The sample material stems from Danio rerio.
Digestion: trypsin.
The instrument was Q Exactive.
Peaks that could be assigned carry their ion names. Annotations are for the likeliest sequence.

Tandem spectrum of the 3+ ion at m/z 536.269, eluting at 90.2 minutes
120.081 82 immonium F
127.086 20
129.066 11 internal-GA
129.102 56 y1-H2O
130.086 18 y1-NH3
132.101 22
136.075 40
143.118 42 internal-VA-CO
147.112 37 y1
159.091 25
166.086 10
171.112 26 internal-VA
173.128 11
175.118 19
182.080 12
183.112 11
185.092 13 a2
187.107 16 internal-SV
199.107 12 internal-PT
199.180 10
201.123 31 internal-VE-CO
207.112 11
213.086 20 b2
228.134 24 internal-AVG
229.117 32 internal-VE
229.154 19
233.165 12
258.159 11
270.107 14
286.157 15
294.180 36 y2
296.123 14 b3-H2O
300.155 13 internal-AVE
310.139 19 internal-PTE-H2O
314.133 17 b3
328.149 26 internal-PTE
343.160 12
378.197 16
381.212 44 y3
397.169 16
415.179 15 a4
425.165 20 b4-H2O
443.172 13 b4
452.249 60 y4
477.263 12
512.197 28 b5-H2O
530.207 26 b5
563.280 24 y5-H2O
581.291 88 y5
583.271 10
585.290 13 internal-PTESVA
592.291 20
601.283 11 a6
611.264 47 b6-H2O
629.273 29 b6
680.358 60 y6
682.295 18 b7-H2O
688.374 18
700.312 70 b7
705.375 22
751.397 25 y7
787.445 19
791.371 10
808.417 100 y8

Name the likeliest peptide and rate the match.
#1 DPTESVAVGAVEASFK - 0.99

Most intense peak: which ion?
m/z 808.417 is identified as y8, representing the last 8 residues (GAVEASFK), charge 1+.

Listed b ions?
b2, b3, b4, b5, b6 and b7.

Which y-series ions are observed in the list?
y1, y2, y3, y4, y5, y6, y7 and y8.

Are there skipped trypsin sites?
No site was missed.